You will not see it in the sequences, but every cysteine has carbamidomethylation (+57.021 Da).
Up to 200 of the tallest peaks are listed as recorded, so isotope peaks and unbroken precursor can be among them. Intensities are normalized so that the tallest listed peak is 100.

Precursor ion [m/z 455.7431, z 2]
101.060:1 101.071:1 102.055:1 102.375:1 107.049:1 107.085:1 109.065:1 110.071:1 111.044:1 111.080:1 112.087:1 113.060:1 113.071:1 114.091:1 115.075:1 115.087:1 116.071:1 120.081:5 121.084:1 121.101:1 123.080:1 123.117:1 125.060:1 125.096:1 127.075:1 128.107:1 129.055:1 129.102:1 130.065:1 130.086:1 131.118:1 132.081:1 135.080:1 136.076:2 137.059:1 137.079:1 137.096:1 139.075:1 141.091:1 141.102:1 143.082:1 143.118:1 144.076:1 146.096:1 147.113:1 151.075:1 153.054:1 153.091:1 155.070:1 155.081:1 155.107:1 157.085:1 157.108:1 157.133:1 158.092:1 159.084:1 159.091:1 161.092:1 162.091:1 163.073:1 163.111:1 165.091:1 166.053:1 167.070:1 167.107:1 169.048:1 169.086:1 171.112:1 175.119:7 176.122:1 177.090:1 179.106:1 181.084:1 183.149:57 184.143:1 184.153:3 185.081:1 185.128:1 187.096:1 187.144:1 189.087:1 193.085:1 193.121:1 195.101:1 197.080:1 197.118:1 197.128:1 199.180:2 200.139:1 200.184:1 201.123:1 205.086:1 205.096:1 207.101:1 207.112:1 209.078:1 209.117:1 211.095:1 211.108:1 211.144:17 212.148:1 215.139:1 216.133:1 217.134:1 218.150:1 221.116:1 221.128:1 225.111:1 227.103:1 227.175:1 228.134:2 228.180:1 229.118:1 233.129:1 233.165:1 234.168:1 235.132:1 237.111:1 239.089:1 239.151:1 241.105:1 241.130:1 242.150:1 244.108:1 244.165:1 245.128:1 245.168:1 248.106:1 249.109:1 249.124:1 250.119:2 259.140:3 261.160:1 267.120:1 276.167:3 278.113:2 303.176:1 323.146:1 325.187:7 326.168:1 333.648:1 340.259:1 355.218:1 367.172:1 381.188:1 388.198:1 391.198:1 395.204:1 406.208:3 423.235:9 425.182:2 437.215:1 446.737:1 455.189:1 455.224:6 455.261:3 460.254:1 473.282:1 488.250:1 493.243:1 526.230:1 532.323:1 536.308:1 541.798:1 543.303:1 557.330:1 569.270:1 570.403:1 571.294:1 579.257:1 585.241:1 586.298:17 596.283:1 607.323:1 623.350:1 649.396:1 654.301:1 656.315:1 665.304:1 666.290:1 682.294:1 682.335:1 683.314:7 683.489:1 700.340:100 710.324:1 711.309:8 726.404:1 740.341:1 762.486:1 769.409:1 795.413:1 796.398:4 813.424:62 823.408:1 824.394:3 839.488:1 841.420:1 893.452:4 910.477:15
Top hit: PLNYFTR 0.99
Modifications: none
Calculated monoisotopic mass: 909.4709 Da
Error: +0.9 ppm
Explained intensity: 81%
Cleavages seen: 6 of 6
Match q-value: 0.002
Neutral mass: 909.472 Da
Specificity: one end was not made by the enzyme
Peak labels: 112.087 (imm(R-17)) | 120.081 (imm(F)) | 121.084 (imm(F) isotope) | 136.076 (imm(Y)) | 137.079 (imm(Y) isotope) | 157.108 (y1-18) | 158.092 (y1-17) | 175.119 (y1) | 176.122 (y1 isotope) | 183.149 (a2) | 184.153 (a2 isotope) | 200.139 (int(LN-28)) | 211.144 (b2) | 212.148 (b2 isotope) | 221.128 (int(FT-28)) | 228.134 (int(LN)) | 249.124 (int(FT)) | 250.119 (int(NY-28)) | 259.140 (y2-17) | 276.167 (y2) | 278.113 (int(NY)) | 325.187 (b3) | 391.198 (int(LNY)) | 406.208 (y3-17) | 423.235 (y3) | 425.182 (int(NYF)) | 446.737 (parent-18^2+) | 460.254 (a4) | 488.250 (b4) | 526.230 (int(NYFT)) | 569.270 (y4-17) | 586.298 (y4) | 682.335 (y5-18) | 683.314 (y5-17) | 700.340 (y5) | 795.413 (y6-18) | 796.398 (y6-17) | 813.424 (y6) | 910.477 (parent)

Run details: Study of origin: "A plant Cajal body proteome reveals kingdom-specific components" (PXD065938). Organism(s): Nicotiana benthamiana. Sample details: material: leaf nuclear fractions and isolated Cajal bodies; extract: fluorescence-activated sorted nuclei and particles, crosslink reversed; method: label-free, Orbitrap Exploris 480, top20 HCD; pooled peak list. Peptides were generated by digestion with trypsin. Note that fragments of known charge are reported as if singly charged.